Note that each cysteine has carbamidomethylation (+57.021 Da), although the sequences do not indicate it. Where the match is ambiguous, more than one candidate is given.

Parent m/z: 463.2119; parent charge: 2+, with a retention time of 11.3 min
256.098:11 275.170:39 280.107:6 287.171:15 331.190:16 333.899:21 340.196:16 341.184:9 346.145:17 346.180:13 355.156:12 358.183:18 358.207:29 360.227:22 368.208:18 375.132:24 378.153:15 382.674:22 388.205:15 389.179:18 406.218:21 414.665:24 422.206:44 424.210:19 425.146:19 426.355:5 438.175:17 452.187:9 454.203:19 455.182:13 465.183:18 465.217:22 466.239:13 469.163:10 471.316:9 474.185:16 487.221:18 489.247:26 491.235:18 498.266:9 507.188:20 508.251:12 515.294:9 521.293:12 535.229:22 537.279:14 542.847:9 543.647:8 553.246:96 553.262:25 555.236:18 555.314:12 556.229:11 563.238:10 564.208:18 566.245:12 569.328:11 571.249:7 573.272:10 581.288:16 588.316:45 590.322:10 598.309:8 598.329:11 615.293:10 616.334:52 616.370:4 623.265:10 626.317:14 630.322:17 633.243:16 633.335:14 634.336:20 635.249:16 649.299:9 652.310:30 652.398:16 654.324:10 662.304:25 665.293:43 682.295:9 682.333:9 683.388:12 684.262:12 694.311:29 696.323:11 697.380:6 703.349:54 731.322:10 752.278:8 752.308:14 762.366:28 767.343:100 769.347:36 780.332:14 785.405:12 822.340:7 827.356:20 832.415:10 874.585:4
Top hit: GTDVMM(+15.99)AGK, very likely; else GTDVM(+15.99)MAGK, long shot
Elemental formula: C36H64N10O14S2
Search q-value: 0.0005
Protein match: Adenosylhomocysteinase (ahcY, Q57AG3)
Species: Brucella abortus
Marked peaks for the leading candidate:
767.343: y7
553.246: y5
588.316: y6-CH4SO
422.206: y4
275.170: y3
652.310: y6
358.207: y4-CH4SO
489.247: y5-CH4SO
454.203: precursor-H2O(2+)
633.243: b6-H2O
355.156: b4-H2O

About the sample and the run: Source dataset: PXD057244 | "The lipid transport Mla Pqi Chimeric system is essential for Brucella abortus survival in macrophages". Material from Brucella abortus was analysed. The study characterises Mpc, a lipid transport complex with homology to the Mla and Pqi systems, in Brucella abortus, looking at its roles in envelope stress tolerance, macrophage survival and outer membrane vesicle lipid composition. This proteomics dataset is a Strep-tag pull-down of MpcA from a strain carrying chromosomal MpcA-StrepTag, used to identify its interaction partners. Enzymatic digestion was performed using trypsin. Acquisition was done on timsTOF Pro.